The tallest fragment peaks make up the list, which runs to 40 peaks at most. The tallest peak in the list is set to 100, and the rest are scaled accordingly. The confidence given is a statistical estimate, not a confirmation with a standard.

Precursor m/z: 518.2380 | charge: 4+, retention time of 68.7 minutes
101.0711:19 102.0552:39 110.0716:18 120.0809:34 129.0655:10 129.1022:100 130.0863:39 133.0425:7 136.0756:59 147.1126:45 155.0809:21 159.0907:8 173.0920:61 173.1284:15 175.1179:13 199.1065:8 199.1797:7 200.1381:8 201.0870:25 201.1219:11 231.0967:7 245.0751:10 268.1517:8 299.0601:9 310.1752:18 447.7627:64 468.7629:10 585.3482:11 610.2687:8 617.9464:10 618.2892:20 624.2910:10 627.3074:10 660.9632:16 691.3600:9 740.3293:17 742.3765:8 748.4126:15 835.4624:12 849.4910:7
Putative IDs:
- AEEDEDKEDDFRAPLYK, very likely, 90%
Modifications: none; Molecular formula: C89H132N22O35; Intensity explained: 62%; Bonds covered: 6 of 16; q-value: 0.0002; From protein: Palmitoyltransferase ZDHHC5 (Zdhhc5, Q8VDZ4); Position in protein: 76-92; Species: Mus musculus; Observed mass: 2068.923 Da; Residues whose order the peaks leave open: A1-E2, E3-D6, E8-D10, F11-L15
Assigned peaks: 102.0552 immonium E | 120.0809 immonium F | 129.1022 y1-H2O | 130.0863 y1-NH3 | 136.0756 immonium Y | 147.1126 y1 | 173.0920 a2 | 201.0870 b2 | 245.0751 ED internal | 310.1752 y2 | 447.7627 y7^2 | 627.3074 y10^2 | 691.3600 y11^2

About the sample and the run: Taxon: Mus musculus. For digestion, trypsin was used.